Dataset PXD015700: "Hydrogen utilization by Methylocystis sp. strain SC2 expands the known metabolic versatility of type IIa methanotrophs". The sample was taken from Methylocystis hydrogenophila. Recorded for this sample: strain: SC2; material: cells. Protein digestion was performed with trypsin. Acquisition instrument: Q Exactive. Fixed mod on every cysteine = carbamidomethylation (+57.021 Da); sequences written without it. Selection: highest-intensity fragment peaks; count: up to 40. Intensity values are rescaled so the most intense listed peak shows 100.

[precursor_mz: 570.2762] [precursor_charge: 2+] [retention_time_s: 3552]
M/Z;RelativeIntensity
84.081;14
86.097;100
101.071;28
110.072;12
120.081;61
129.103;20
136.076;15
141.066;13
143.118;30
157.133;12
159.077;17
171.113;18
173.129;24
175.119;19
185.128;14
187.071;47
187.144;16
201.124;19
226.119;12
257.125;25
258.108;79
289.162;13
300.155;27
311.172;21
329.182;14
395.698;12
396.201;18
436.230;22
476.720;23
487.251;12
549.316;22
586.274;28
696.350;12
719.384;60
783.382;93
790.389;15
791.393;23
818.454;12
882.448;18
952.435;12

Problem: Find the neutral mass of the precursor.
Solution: 1138.538 Da = 2 × (m/z − 1.00728).

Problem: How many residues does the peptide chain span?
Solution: 10 amino acid residues.

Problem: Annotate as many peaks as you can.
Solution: [(175.119, "y1+"), (289.162, "y2+"), (436.230, "y3+"), (549.316, "y4+"), (696.350, "y5+"), (783.382, "y6+"), (882.448, "y7+"), (187.071, "b2+"), (258.108, "b3+"), (719.384, "y6-CH4SO+"), (818.454, "y7-CH4SO+"), (159.077, "a2+"), (143.118, "int AV-CO"), (171.113, "int AV"), (86.097, "imm(L/I)"), (120.081, "imm(F)")]

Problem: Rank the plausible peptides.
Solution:
* ADAVSM[Oxidation]IFNR (very high, 99%)

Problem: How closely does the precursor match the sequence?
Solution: The m/z calculates to 570.2793, so the error is -5.5 ppm.

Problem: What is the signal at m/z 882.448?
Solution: What appears at m/z 882.448 is y7+, namely the last 7 residues (VSMIFNR), charge 1+.